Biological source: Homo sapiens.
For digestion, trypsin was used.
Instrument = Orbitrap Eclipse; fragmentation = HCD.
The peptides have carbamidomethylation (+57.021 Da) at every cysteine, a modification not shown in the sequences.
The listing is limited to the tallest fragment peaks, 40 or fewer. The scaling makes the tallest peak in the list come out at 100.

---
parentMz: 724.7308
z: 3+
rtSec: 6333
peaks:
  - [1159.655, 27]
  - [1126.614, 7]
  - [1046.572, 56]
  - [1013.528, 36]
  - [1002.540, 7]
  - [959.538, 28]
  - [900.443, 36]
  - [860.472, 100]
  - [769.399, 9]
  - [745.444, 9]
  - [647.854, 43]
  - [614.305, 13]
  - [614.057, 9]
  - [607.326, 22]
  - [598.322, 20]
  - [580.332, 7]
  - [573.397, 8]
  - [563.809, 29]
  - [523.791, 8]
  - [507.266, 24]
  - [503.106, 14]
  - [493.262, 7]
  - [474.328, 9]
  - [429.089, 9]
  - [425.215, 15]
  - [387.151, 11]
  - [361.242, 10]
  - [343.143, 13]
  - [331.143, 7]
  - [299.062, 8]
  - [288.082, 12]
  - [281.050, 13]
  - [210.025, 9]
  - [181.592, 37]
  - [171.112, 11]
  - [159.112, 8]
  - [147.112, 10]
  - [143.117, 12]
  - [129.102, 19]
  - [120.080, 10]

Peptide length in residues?
Its length is 21 residues.

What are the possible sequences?
VAGMAKPNMIISVN[Deamidated]GDVITIK - 0.99

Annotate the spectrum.
y1-H2O	129.102
a2	143.117
y1	147.112
b2	171.112
internal-N[Deamidated]GD	288.082
internal-AGMA	331.143
internal-PNM	343.143
y3	361.242
internal-VN[Deamidated]GD	387.151
y4	474.328
b10^2+	507.266
y10^2+	523.791
b11^2+	563.809
y5	573.397
y11^2+	580.332
b12-H2O^2+	598.322
b12^2+	607.326
b13-H2O^2+	647.854
y7	745.444
b8	769.399
y8	860.472
b9	900.443
y9	959.538
b10	1013.528
y10	1046.572
b11	1126.614
y11	1159.655

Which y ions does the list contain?
y1, y3, y4, y5, y7, y8, y9, y10 and y11.

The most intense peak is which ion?
m/z: 860.472 | Ion: y8 | Description: the last 8 residues (NGDVITIK), charge 1+